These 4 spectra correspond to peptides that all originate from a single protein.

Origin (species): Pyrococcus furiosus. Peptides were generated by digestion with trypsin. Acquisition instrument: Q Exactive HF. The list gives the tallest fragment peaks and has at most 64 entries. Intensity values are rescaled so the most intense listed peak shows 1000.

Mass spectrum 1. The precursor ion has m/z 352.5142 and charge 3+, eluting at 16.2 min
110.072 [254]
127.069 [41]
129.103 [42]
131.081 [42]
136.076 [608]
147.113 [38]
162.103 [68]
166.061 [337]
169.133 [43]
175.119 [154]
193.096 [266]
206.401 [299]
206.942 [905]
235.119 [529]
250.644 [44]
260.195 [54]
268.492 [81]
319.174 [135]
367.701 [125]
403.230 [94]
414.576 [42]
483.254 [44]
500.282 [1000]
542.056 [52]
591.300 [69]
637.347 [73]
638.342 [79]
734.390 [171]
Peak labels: 175.119 y1 +R | 403.230 y3 +VE | 500.282 y4 +P | 250.644 y4++ | 637.347 y5 +H | 319.174 y5++ | 734.390 y6 +P | 367.701 y6++ | 483.254 y4-NH3 | 131.081 a2 | 235.119 int(PH) | 110.072 immonium H | 136.076 immonium Y
Top hit: TGYPHPVER
Conf.: 99%
Other contenders: n/a

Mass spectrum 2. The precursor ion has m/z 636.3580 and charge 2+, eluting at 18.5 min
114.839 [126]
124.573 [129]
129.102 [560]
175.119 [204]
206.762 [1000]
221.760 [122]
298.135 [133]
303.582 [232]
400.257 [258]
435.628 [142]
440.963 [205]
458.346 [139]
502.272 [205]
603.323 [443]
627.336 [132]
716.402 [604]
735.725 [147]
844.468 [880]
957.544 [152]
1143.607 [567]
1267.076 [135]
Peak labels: 175.119 y1 +R | 502.272 y4 +AQQ | 603.323 y5 +T | 716.402 y6 +L | 844.468 y7 +Q | 957.544 y8 +I | 1143.607 y10 +GE
Top hit: KGEIQLTAQQR
Conf.: 99%
Other contenders: n/a

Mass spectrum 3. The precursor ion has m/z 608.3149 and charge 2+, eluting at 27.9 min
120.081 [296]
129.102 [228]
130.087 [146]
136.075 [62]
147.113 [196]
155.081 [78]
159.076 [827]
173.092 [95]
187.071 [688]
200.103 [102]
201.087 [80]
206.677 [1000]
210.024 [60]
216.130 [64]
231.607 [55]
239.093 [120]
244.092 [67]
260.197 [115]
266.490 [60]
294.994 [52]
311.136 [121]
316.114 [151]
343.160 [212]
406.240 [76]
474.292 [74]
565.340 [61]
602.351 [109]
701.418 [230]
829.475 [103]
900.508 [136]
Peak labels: 147.113 y1 +K | 260.197 y2 +I | 474.292 y4 +DV | 602.351 y5 +Q | 701.418 y6 +V | 829.475 y7 +Q | 900.508 y8 +A | 187.071 b2 +DA | 316.114 b3 +E | 129.102 y1-H2O | 130.087 y1-NH3 | 406.240 y7-H2O++ | 159.076 a2 | 173.092 int(AE-CO) | 200.103 int(AQ) | 201.087 int(AE) | 244.092 int(QD) | 343.160 int(VQD)
Top hit: DAEAQVQDVIK
Conf.: 99%
Other contenders: n/a

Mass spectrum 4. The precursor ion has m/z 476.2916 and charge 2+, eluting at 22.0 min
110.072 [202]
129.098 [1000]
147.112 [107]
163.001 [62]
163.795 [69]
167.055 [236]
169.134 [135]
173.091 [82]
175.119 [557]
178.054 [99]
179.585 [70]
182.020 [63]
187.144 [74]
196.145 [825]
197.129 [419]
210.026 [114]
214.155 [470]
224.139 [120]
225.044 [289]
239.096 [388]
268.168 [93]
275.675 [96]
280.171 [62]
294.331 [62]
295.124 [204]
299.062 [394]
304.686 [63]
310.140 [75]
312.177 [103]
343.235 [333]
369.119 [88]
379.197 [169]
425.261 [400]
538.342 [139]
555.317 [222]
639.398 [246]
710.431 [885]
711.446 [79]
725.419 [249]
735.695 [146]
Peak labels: 175.119 y1 +R | 312.177 y2 +H | 425.261 y3 +I | 538.342 y4 +I | 639.398 y5 +T | 710.431 y6 +A | 224.139 b2-H2O | 214.155 a2 | 110.072 immonium H
Top hit: QIATIIHR
Conf.: 99%
Other contenders: n/a

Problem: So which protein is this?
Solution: Ribosome maturation protein SDO1 homolog (PF1570, Q8U0L7).

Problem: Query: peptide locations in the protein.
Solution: KGEIQLTAQQR (83-93), QIATIIHR (103-110), TGYPHPVER (117-125), DAEAQVQDVIK (142-152).

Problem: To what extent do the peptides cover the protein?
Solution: They cover 39 of 236 residues (17%).